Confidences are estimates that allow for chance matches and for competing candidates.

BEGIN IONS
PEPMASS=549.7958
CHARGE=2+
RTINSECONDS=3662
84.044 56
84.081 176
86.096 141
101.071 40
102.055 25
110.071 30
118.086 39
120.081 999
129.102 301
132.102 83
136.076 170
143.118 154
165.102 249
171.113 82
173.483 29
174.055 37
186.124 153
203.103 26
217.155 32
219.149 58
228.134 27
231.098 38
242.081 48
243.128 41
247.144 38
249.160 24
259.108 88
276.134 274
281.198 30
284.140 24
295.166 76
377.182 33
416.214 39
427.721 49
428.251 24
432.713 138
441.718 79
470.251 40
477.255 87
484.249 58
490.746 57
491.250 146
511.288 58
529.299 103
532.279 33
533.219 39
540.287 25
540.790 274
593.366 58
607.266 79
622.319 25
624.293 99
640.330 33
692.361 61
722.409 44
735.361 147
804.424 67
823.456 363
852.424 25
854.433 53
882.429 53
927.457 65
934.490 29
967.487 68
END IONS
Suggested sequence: FQTEGKLYL
ID confidence: confident, 99%
Mods: none | Formula: C52H79N11O15 | Monoisotopic mass: 1097.5757 Da | Precursor mass error: +1.2 ppm | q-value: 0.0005 | Neutral mass: 1097.577 Da
Peak annotations:
132.102 y1
295.166 y2
593.366 y5
722.409 y6
823.456 y7
276.134 b2
377.182 b3
804.424 b7
967.487 b8
484.249 b8++
934.490 y8-NH3
259.108 b2-NH3
540.790 precursor-H2O++
186.124 int. GK
203.103 int. TE-CO
231.098 int. TE
416.214 int. TEGK
428.251 int. EGKL
84.044 imm. E-H2O
84.081 imm. K-NH3
86.096 imm. L/I
101.071 imm. Q
102.055 imm. E
120.081 imm. F
136.076 imm. Y

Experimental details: This sample is of Homo sapiens origin. The sample: run type: fraction series; strain: SK-N-MC expressing HLA-A*02:01; material: cells; health: Ewing sarcoma; treatment: interferon gamma; dose: 100 IU/mL; time: 24 h; extract: HLA class I peptides (bb7.2 immunoprecipitation); fraction: 2. No protease was used to prepare these peptides. These are HCD spectra acquired on Orbitrap Fusion.